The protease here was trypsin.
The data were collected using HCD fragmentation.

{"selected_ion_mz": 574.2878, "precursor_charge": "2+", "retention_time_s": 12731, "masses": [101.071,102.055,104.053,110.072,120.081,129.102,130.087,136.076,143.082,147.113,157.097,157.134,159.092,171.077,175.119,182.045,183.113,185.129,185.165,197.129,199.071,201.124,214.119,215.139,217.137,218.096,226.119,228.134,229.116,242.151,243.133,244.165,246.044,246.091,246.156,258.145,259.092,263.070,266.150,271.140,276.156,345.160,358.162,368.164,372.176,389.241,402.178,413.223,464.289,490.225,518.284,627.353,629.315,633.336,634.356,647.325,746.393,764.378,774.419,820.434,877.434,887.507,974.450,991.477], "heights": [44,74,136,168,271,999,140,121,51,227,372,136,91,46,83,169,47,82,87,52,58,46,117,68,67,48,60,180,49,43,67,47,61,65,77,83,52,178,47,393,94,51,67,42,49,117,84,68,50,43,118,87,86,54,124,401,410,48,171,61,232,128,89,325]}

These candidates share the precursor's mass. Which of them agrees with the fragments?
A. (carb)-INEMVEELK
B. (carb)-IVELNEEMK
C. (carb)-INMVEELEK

C, sequence (carb)-INMVEELEK. Matched b and y ions per candidate: 7 for A, 3 for B and 11 for C.

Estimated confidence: near certain
Fragment annotation: 102.055 [imm(E)] | 104.053 [imm(M)] | 129.102 [a1] | 130.087 [y1-NH3] | 147.113 [y1] | 157.097 [b1] | 201.124 [internal-VE-CO] | 215.139 [internal-EL-CO] | 218.096 [internal-NM-CO] | 229.116 [internal-VE] | 243.133 [internal-EL] | 246.091 [internal-NM] | 258.145 [y2-H2O] | 259.092 [internal-EE] | 271.140 [b2] | 276.156 [y2] | 345.160 [internal-NMV] | 358.162 [internal-VEE] | 372.176 [internal-EEL] | 389.241 [y3] | 402.178 [b3] | 518.284 [y4] | 629.315 [y5-H2O] | 647.325 [y5] | 746.393 [y6] | 877.434 [y7] | 974.450 [y8-NH3] | 991.477 [y8]